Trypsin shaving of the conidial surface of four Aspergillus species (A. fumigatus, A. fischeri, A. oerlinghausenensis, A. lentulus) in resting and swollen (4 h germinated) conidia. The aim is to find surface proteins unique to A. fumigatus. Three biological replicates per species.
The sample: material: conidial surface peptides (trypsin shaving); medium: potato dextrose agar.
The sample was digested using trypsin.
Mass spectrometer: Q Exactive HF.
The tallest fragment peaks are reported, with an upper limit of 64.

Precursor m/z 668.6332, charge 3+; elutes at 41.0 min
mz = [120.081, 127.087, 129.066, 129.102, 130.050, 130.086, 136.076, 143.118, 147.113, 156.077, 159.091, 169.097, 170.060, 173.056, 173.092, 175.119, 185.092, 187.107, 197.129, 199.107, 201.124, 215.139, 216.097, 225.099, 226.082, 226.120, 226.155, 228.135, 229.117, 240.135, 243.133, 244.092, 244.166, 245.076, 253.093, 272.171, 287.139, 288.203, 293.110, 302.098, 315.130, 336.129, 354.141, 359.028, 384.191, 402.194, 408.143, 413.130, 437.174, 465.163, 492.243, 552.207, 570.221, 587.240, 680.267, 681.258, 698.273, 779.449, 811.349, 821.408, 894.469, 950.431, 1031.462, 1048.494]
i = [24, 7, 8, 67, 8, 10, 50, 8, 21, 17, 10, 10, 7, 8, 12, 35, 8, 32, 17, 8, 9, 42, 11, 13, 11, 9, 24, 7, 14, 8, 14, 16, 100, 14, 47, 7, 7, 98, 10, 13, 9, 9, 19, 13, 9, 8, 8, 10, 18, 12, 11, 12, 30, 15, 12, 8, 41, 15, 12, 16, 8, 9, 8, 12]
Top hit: DHTTDQLNEEGDEYIPK
Posterior probability: 99%
Molecular formula: C84H126N22O35 | Monoisotopic mass: 2002.8756 Da | Precursor error: +1.1 ppm
Ions assigned: 129.102 [y1-H2O] | 130.086 [y1-NH3] | 136.076 [immonium Y] | 147.113 [y1] | 225.099 [a2] | 226.155 [y2-H2O] | 244.166 [y2] | 253.093 [b2] | 302.098 [int(EGD)] | 336.129 [b3-H2O] | 354.141 [b3] | 408.143 [int(DEY)] | 437.174 [b4-H2O] | 465.163 [int(GDEY)] | 552.207 [b5-H2O] | 570.221 [b5] | 680.267 [b6-H2O] | 698.273 [b6] | 821.408 [y7]